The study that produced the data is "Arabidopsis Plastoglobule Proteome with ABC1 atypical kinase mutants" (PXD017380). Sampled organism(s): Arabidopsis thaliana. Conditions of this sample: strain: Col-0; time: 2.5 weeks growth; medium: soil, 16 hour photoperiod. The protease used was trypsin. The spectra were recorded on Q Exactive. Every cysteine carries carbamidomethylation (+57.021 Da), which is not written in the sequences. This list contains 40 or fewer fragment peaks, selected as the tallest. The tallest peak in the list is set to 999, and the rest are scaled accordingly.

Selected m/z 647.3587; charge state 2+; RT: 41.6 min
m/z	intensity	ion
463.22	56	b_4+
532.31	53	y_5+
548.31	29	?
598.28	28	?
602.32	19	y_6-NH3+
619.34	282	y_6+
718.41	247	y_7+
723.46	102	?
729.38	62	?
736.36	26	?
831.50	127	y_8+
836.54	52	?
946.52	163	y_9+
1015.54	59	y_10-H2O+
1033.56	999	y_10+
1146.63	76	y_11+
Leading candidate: FLSDLVSNITGK
Conf.: 0.99
Mods: none
Chemical formula: C58H96N14O19
Error: +4.0 ppm
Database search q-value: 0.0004
Observed mass: 1292.703 Da
Order taken from the database: N8-K12